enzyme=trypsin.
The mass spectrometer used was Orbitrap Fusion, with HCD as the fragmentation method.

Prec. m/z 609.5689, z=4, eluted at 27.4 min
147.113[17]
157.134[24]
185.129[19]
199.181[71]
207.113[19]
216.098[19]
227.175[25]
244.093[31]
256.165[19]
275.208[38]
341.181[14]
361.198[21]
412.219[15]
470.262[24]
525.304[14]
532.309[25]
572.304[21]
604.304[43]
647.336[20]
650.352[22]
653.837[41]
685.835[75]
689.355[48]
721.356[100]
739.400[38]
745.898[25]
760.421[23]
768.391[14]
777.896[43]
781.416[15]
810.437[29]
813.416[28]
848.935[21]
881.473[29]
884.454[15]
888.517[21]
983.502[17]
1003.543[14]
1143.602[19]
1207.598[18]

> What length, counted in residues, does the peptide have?
Residues: 22.

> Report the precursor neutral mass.
2434.246 Da, from (m/z − 1.00728) × 4.

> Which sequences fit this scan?
1. IINEPTAAALAYGM[Oxidation]DKLDQEKK: 0.99

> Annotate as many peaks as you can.
147.113 y1, 275.208 y2, 532.309 y4, 647.336 y5, 760.421 y6, 888.517 y7, 1003.543 y8, 1207.598 y10, 604.304 y10++, 685.835 y11++, 721.356 y12++, 777.896 y13++, 813.416 y14++, 848.935 y15++, 884.454 y16++, 983.502 y18++, 227.175 b2, 470.262 b4, 739.400 b7, 810.437 b8, 881.473 b9, 1143.602 y10-CH4SO, 572.304 y10-CH4SO++, 653.837 y11-CH4SO++, 689.355 y12-CH4SO++, 745.898 y13-CH4SO++, 781.416 y14-CH4SO++, 650.352 b6-H2O, 199.181 a2, 157.134 internal-AL-CO, 185.129 internal-AL, 216.098 internal-NE-CO, 244.093 internal-NE, 256.165 internal-AAL, 341.181 internal-PTAA, 412.219 internal-PTAAA, 525.304 internal-PTAAAL

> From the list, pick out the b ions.
b2, b4, b7, b8 and b9.